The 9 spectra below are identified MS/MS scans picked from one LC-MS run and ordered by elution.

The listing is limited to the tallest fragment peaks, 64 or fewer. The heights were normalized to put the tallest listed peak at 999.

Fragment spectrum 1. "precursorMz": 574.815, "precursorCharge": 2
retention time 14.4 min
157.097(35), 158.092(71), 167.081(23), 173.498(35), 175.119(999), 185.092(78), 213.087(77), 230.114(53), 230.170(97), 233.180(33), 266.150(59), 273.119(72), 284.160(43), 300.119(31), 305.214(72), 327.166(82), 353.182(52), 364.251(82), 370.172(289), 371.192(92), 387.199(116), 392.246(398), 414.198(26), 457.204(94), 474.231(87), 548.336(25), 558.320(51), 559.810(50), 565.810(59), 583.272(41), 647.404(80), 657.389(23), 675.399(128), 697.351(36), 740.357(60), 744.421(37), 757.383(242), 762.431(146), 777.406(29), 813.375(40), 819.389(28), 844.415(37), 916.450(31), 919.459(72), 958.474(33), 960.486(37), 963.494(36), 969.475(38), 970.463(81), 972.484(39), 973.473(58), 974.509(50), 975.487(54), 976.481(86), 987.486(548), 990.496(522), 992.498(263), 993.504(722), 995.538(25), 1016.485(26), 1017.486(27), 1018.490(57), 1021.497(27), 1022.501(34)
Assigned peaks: {"175.119": "y1 +R", "387.199": "y3 +PD", "474.231": "y4 +S", "757.383": "y7 +PSV", "392.246": "b1 +(tmtpro)-S", "675.399": "b4 +PSV", "762.431": "b5 +S", "974.509": "b7 +PD", "158.092": "y1-NH3", "273.119": "y2-NH3", "370.172": "y3-NH3", "457.204": "y4-NH3", "740.357": "y7-NH3", "558.320": "b3-H2O", "657.389": "b4-H2O", "744.421": "b5-H2O", "364.251": "a1", "548.336": "a3", "647.404": "a4", "565.810": "parent-H2O++", "157.097": "internal-PS-CO", "167.081": "internal-PS-H2O", "185.092": "internal-PS", "213.087": "internal-PD", "266.150": "internal-PSV-H2O", "284.160": "internal-PSV", "300.119": "internal-SPD", "371.192": "internal-PSVS", "583.272": "internal-PSVSPD", "305.214": "whole tag"}
Suggested sequence: (tmtpro)-SPSVSPDR - high
Molecular formula: C42[13C]7H82N12[15N]2O17; From protein: Protein bassoon (Bsn, O88778); Position in protein: 138-145; Species: Rattus norvegicus; Residues whose order the peaks leave open: P2-V4, P6-D7

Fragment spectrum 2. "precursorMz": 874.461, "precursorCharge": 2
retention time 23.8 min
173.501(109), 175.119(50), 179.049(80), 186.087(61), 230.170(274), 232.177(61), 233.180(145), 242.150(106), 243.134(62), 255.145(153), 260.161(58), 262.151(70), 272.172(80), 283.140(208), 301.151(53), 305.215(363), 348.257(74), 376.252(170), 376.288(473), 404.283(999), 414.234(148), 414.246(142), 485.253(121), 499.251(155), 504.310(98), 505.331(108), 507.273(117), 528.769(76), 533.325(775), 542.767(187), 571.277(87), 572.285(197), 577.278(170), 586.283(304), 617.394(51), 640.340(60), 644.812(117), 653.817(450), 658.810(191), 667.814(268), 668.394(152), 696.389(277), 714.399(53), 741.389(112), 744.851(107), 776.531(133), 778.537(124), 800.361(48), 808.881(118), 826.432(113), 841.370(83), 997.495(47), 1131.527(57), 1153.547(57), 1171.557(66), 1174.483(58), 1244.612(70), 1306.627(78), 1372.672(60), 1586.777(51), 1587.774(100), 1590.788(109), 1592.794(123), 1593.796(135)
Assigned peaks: {"175.119": "y1 +R", "272.172": "y2 +P", "414.246": "y4 +AA", "640.340": "y6 +PE", "741.389": "y7 +T", "1131.527": "y11", "1244.612": "y12 +L", "1372.672": "y13 +Q", "376.252": "b1 +(tmtpro)-A", "504.310": "b2 +Q", "617.394": "b3 +L", "255.145": "y2-NH3", "348.257": "a1", "305.215": "whole tag"}
Suggested sequence: (tmtpro)-AQLSSSETPEAAPR - high
Molecular formula: C67[13C]7H123N19[15N]2O27; Residues whose order the peaks leave open: S4-E7, P9-E10

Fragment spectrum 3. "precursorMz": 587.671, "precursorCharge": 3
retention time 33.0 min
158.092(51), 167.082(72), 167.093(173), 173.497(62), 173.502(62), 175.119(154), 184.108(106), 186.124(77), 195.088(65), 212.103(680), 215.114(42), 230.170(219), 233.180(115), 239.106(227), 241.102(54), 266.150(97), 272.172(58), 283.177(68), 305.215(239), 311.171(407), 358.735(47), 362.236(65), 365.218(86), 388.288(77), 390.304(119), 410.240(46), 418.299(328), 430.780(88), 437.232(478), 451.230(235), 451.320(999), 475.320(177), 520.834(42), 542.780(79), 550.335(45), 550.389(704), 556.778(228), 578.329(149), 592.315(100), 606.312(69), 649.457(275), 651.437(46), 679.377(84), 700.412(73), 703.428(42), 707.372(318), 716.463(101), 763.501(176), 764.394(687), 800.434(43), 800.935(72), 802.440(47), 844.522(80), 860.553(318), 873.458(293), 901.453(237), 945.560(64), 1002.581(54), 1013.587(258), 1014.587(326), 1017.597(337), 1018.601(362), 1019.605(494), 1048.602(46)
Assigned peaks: {"451.320": "y1 +K(tmtpro)", "550.389": "y2 +V", "649.457": "y3 +V", "763.501": "y4 +N", "860.553": "y5 +P", "430.780": "y5++", "418.299": "b1 +(tmtpro)-L", "578.329": "b2 +C(cam)", "707.372": "b3 +E", "764.394": "b4 +G", "901.453": "b5 +H", "451.230": "b5++", "556.778": "b7++ +PN", "606.312": "b8++ +V", "390.304": "a1", "550.335": "a2", "679.377": "a3", "873.458": "a5", "167.093": "internal-GH-CO", "184.108": "internal-PN-CO", "195.088": "internal-GH", "212.103": "internal-PN", "311.171": "internal-PNV", "410.240": "internal-PNVV", "305.215": "whole tag"}
Suggested sequence: (tmtpro)-LC(cam)EGHPNVVK(tmtpro) - very high
Molecular formula: C65[13C]14H131N17[15N]4O21S; From protein: Ribosomal protein S6 kinase (Rps6ka5, D3ZY17); Position in protein: 502-511; Species: Rattus norvegicus; Residues whose order the peaks leave open: none

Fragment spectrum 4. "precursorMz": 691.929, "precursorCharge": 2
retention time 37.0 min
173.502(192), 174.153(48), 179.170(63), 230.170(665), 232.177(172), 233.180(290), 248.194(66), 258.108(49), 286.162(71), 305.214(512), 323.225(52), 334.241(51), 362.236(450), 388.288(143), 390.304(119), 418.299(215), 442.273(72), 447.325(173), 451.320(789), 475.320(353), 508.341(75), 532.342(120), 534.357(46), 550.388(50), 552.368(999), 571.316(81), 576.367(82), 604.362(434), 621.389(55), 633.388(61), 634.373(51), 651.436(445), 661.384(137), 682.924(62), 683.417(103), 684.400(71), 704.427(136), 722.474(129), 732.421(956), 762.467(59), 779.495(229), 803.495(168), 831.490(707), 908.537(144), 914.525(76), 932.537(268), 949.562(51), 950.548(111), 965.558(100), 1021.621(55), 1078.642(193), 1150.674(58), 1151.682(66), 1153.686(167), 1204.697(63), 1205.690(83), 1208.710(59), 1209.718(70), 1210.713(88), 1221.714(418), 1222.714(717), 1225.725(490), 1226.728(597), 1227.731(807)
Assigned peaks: {"451.320": "y1 +K(tmtpro)", "552.368": "y2 +T", "651.436": "y3 +V", "779.495": "y4 +Q", "908.537": "y5 +E", "1021.621": "y6 +L", "362.236": "b1 +(tmtpro)-G", "475.320": "b2 +L", "604.362": "b3 +E", "732.421": "b4 +Q", "831.490": "b5 +V", "932.537": "b6 +T", "534.357": "y2-H2O", "762.467": "y4-NH3", "914.525": "b6-H2O", "334.241": "a1", "447.325": "a2", "576.367": "a3", "704.427": "a4", "803.495": "a5", "682.924": "parent-H2O++", "683.417": "parent-NH3++", "258.108": "internal-EQ", "305.214": "whole tag"}
Suggested sequence: (tmtpro)-GLEQVTK(tmtpro) - very high
Molecular formula: C49[13C]14H109N11[15N]4O18; Residues whose order the peaks leave open: none

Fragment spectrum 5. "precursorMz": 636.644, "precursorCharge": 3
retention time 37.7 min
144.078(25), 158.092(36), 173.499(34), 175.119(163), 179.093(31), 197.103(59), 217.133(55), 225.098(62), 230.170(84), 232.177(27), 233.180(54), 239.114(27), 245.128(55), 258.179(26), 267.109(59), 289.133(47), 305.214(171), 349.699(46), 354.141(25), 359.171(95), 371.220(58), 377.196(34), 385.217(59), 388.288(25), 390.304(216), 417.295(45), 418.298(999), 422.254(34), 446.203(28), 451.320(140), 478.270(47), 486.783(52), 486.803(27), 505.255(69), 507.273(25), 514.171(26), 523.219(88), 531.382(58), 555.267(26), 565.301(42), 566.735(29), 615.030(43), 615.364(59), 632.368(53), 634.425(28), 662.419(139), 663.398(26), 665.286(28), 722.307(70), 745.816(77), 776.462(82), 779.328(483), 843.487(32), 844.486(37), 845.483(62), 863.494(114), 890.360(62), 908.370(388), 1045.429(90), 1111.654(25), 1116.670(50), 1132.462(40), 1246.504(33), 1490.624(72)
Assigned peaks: {"175.119": "y1 +R", "377.196": "y3 +AM", "505.255": "y5 +GA", "665.286": "y6 +C(cam)", "722.307": "y7 +G", "779.328": "y8 +G", "908.370": "y9 +E", "1045.429": "y10 +H", "523.219": "y10++", "1132.462": "y11 +S", "566.735": "y11++", "1246.504": "y12 +N", "1490.624": "y14 +PF", "745.816": "y14++", "418.298": "b1 +(tmtpro)-I", "662.419": "b3 +PF", "776.462": "b4 +N", "863.494": "b5 +S", "565.301": "b7++ +HE", "158.092": "y1-NH3", "289.133": "y2-NH3", "890.360": "y9-H2O", "845.483": "b5-H2O", "390.304": "a1", "634.425": "a3", "197.103": "internal-SH-CO", "217.133": "internal-PF-CO", "225.098": "internal-SH", "239.114": "internal-HE-CO", "245.128": "internal-PF", "267.109": "internal-HE", "354.141": "internal-SHE", "359.171": "internal-PFN", "446.203": "internal-PFNS", "305.214": "whole tag"}
Suggested sequence: (tmtpro)-IPFNSHEGGC(cam)GAAMR - very high
Molecular formula: C74[13C]7H127N23[15N]2O24S2; From protein: ADP-ribosylhydrolase ARH1 (Adprh, Q02589); Position in protein: 125-139; Species: Rattus norvegicus; Residues whose order the peaks leave open: P2-F3, G11-A12, A13-M14

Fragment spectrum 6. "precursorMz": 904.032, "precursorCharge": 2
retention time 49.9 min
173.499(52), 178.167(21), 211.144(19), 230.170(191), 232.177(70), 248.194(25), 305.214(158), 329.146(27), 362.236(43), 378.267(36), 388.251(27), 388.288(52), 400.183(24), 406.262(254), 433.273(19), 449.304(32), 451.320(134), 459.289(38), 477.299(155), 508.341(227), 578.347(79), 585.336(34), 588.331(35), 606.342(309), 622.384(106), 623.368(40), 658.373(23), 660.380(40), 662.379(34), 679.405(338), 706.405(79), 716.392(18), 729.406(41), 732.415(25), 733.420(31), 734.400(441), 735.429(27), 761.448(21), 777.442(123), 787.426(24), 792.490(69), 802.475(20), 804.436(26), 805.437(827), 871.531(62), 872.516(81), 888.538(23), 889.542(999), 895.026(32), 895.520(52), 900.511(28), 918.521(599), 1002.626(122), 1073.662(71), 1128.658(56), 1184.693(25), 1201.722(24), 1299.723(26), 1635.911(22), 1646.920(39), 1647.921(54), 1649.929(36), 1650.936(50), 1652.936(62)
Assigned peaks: {"451.320": "y1 +K(tmtpro)", "508.341": "y2 +G", "622.384": "y3 +N", "679.405": "y4 +G", "792.490": "y5 +L", "889.542": "y6 +P", "1002.626": "y7 +L", "1073.662": "y8 +A", "1201.722": "y9 +Q", "406.262": "b1 +(tmtpro)-T", "477.299": "b2 +A", "606.342": "b3 +E", "734.400": "b4 +Q", "805.437": "b5 +A", "918.521": "b6 +L", "1128.658": "b8 +PL", "1299.723": "b10 +GN", "662.379": "y4-NH3", "872.516": "y6-NH3", "1184.693": "y9-NH3", "459.289": "b2-H2O", "588.331": "b3-H2O", "716.392": "b4-H2O", "787.426": "b5-H2O", "900.511": "b6-H2O", "378.267": "a1", "449.304": "a2", "578.347": "a3", "706.405": "a4", "777.442": "a5", "895.026": "parent-H2O++", "895.520": "parent-NH3++", "211.144": "internal-LP", "329.146": "internal-AEQ", "400.183": "internal-AEQA", "305.214": "whole tag"}
Suggested sequence: (tmtpro)-TAEQALPLGNGK(tmtpro) - very high
Molecular formula: C67[13C]14H137N17[15N]4O24; From protein: Sodium- and chloride-dependent GABA transporter 3 (Slc6a11, P31647); Position in protein: 2-13; Species: Rattus norvegicus; Residues whose order the peaks leave open: none

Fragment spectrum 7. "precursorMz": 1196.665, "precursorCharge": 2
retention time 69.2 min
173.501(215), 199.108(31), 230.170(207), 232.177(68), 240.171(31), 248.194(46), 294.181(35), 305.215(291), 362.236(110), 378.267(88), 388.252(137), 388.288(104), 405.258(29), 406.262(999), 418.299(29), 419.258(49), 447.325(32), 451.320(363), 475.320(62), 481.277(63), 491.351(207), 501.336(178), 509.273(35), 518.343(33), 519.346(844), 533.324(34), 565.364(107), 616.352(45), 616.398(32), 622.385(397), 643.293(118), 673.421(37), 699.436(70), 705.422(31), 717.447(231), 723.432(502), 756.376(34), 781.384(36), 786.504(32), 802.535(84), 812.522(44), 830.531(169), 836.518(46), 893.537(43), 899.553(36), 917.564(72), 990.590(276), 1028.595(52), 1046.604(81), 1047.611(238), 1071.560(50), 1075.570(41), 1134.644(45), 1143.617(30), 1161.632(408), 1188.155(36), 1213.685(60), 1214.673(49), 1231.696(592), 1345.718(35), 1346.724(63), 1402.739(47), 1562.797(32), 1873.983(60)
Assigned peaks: {"451.320": "y1 +K(tmtpro)", "565.364": "y2 +N", "622.385": "y3 +G", "723.432": "y4 +T", "836.518": "y5 +I", "893.537": "y6 +G", "990.590": "y7 +P", "1047.611": "y8 +G", "1134.644": "y9 +S", "1231.696": "y10 +P", "616.352": "y10++", "1346.724": "y11 +D", "1562.797": "y13 +SE", "1873.983": "y16 +PTL", "406.262": "b1 +(tmtpro)-T", "519.346": "b2 +L", "616.398": "b3 +P", "717.447": "b4 +T", "830.531": "b5 +L", "917.564": "b6 +S", "1046.604": "b7 +E", "1161.632": "b8 +D", "1345.718": "b10 +PS", "1402.739": "b11 +G", "705.422": "y4-H2O", "1213.685": "y10-H2O", "1214.673": "y10-NH3", "501.336": "b2-H2O", "699.436": "b4-H2O", "812.522": "b5-H2O", "899.553": "b6-H2O", "1028.595": "b7-H2O", "1143.617": "b8-H2O", "378.267": "a1", "491.351": "a2", "802.535": "a5", "1188.155": "parent-NH3++", "199.108": "internal-PT", "509.273": "internal-PSGPGI", "643.293": "internal-PTLSED", "305.215": "whole tag"}
Suggested sequence: (tmtpro)-TLPTLSEDPSGPGITGNK(tmtpro) - very high
Molecular formula: C92[13C]14H176N22[15N]4O35; From protein: Transient receptor potential cation channel subfamily V member 2 (Trpv2, Q9WUD2); Position in protein: 718-735; Species: Rattus norvegicus; Residues whose order the peaks leave open: none

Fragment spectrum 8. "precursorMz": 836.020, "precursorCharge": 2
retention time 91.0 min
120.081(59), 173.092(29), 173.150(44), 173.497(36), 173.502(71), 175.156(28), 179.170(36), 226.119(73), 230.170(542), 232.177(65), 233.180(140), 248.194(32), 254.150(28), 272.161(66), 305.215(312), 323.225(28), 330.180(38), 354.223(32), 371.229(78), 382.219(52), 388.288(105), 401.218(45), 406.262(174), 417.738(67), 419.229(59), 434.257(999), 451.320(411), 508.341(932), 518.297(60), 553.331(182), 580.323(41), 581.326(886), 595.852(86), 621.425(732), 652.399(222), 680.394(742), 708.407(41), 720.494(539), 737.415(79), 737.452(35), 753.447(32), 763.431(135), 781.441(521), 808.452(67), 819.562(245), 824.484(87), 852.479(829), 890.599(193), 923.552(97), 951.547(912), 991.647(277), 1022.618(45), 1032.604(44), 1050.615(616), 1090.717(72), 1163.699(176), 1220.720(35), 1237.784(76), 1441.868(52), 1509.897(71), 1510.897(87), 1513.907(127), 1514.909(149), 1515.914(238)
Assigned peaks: {"451.320": "y1 +K(tmtpro)", "508.341": "y2 +G", "621.425": "y3 +L", "720.494": "y4 +V", "819.562": "y5 +V", "890.599": "y6 +A", "991.647": "y7 +T", "1090.717": "y8 +V", "1237.784": "y9 +F", "434.257": "b1 +(tmtpro)-E", "581.326": "b2 +F", "680.394": "b3 +V", "781.441": "b4 +T", "852.479": "b5 +A", "951.547": "b6 +V", "1050.615": "b7 +V", "1163.699": "b8 +L", "1220.720": "b9 +G", "763.431": "b4-H2O", "1032.604": "b7-H2O", "406.262": "a1", "553.331": "a2", "652.399": "a3", "753.447": "a4", "824.484": "a5", "923.552": "a6", "1022.618": "a7", "173.092": "internal-TA", "254.150": "internal-VTA-H2O", "272.161": "internal-VTA", "371.229": "internal-VTAV", "419.229": "internal-FVTA", "120.081": "F immonium", "305.215": "whole tag"}
Suggested sequence: (tmtpro)-EFVTAVVLGK(tmtpro) - very high
Molecular formula: C66[13C]14H133N13[15N]4O20; From protein: Diacylglycerol lipase-alpha (Dagla, Q5YLM1); Position in protein: 514-523; Species: Rattus norvegicus; Residues whose order the peaks leave open: none

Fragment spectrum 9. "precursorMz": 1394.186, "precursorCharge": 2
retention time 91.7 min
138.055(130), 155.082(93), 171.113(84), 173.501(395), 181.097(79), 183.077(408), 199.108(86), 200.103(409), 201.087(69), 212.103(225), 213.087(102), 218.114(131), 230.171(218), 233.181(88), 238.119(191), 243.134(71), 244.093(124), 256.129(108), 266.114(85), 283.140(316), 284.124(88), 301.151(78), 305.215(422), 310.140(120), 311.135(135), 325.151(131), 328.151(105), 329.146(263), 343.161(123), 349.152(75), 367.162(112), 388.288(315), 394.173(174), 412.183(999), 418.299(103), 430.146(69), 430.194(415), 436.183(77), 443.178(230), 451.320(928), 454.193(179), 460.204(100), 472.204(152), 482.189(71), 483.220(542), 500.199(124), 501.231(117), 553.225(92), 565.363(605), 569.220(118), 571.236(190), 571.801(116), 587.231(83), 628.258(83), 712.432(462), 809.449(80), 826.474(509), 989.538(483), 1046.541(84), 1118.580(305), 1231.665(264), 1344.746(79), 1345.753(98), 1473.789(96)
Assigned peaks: {"451.320": "y1 +K(tmtpro)", "565.363": "y2 +N", "712.432": "y3 +F", "826.474": "y4 +N", "989.538": "y5 +Y", "1118.580": "y6 +E", "1231.665": "y7 +L", "1344.746": "y8 +I", "1473.789": "y9 +E", "201.087": "b2 +(ac)-SA", "329.146": "b3 +Q", "430.194": "b4 +T", "501.231": "b5 +A", "809.449": "y4-NH3", "183.077": "b2-H2O", "311.135": "b3-H2O", "412.183": "b4-H2O", "483.220": "b5-H2O", "571.236": "b6-NH3", "628.258": "b7-NH3", "301.151": "a3", "155.082": "internal-GP", "171.113": "internal-PT-CO", "181.097": "internal-PT-H2O", "199.108": "internal-PT", "200.103": "internal-AQ", "238.119": "internal-GPT-H2O", "243.134": "internal-EI", "244.093": "internal-DQ", "256.129": "internal-GPT", "310.140": "internal-PTE-H2O", "328.151": "internal-PTE", "343.161": "internal-DQV", "443.178": "internal-PTED", "472.204": "internal-EDQV", "305.215": "whole tag", "1345.753": "y8 isotope"}
Suggested sequence: (ac)-SAQTASGPTEDQVEILEYNFNK(tmtpro) - very high
Molecular formula: C115[13C]7H188N28[15N]2O44; From protein: Homeodomain-only protein (Hopx, Q78ZR5); Position in protein: 2-23; Species: Rattus norvegicus; Residues whose order the peaks leave open: S1-A2, S6-V13

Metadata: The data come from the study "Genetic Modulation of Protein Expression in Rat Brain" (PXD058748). Species sampled: Rattus norvegicus. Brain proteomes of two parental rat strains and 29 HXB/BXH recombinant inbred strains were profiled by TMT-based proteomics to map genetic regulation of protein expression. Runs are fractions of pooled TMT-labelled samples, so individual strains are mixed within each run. Sample conditions: material: whole brain. Protease used: trypsin. Fragmentation by HCD; spectra measured on Orbitrap Fusion.